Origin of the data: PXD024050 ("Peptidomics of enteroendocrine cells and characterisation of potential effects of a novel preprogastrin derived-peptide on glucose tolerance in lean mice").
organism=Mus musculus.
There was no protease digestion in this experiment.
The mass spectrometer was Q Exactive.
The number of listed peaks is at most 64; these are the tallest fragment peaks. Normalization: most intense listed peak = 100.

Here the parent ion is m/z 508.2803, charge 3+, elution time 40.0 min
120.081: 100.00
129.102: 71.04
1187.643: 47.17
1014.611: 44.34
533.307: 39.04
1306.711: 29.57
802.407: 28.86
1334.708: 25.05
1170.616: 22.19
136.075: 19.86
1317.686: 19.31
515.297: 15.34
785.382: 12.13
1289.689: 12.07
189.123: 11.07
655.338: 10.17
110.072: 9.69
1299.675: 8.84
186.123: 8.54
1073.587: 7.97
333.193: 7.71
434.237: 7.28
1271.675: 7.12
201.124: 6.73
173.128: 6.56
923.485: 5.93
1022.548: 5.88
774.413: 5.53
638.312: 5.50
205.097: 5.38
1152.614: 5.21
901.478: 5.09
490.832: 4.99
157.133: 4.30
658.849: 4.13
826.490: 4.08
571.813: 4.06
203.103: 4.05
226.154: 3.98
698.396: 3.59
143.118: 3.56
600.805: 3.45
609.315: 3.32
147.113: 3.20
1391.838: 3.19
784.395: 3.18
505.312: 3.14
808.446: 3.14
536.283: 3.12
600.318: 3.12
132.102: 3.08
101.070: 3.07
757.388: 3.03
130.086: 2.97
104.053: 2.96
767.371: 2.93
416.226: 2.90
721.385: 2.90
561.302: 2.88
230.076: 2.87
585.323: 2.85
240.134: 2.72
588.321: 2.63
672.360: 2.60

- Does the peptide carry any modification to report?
  Nope.

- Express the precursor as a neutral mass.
  Taking the proton mass 1.00728 off the m/z and then multiplying by 3 gives 1521.819 Da.

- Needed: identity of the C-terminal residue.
  A (alanine).

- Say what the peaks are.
    189.12 y2 +VA
  205.10 b2 +FG
  333.19 b3 +K
  434.24 b4 +T
  533.31 b5 +V
  1073.59 b10
  1187.64 b11 +N
  1334.71 b12 +F
  416.23 b4-H2O
  515.30 b5-H2O
  1170.62 b11-NH3
  585.32 b11-H2O 2+
  1317.69 b12-NH3
  658.85 b12-H2O 2+
  505.31 a5
  1306.71 a12
  173.13 int(TV-CO)
  186.12 int(GK)
  201.12 int(TV)
  226.15 int(PK)
  230.08 int(DN)
  655.34 int(PKTVDN)
  120.08 imm(F)

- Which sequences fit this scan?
  1. FGKTVPKTVDNFVA	very high

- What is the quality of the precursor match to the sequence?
  Taking 508.2803 as the calculated m/z, the error equals 0.0 ppm.

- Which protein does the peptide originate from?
  Peptidyl-prolyl cis-trans isomerase B (Ppib, P24369), residues 65 to 78.

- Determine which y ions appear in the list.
  y2.

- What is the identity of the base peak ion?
  m/z 120.081 is labelled imm(F), which refers to the immonium ion of phenylalanine.